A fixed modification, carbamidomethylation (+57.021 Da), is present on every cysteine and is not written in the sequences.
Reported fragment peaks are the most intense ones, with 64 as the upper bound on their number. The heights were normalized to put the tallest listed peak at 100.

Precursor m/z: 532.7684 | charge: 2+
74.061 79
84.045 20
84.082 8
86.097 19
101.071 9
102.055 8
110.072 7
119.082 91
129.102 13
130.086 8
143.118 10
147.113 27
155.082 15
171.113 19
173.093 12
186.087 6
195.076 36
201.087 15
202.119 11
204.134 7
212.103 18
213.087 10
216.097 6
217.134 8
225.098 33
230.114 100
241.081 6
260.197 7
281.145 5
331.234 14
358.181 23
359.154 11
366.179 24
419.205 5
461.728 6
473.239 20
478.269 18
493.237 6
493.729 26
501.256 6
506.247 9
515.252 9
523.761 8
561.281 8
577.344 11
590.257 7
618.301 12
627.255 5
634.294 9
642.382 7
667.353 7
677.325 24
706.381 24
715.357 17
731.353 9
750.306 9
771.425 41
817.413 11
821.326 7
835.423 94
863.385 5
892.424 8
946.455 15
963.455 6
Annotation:
147.113	y1 +K
260.197	y2 +L
331.234	y3 +A
478.269	y4 +M[Oxidation]
706.381	y6 +EV
835.423	y7 +E
230.114	b2 +TQ
359.154	b3 +E
129.102	y1-H2O
130.086	y1-NH3
642.382	y6-CH4SO
771.425	y7-CH4SO
817.413	y7-H2O
946.455	y8-NH3
473.239	y8-H2O²⁺
212.103	b2-H2O
213.087	b2-NH3
74.061	a1
202.119	a2
523.761	parent-H2O²⁺
84.045	Imm-E-H2O
84.082	Imm-K-NH3
86.097	Imm-L/I
101.071	Imm-Q
102.055	Imm-E
Match: TQEEVM[Oxidation]ALK
Probability: 99%
Monoisotopic mass: 1063.5220 Da
Precursor mass error: +0.3 ppm
Bond coverage: 6 of 8
Protein: ERC protein 2 (ERC2, O15083)
Position in protein: 883-891
Taxon: Homo sapiens
Measured neutral mass: 1063.522 Da
Order not shown by the fragments: T1-Q2, E4-V5

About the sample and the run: The sample was obtained from Homo sapiens. The sample: strain: U2OS; extract: His10-SUMO-2 conjugate purification (denaturing). Peptides were generated by digestion with trypsin. Precursor fragmentation: HCD.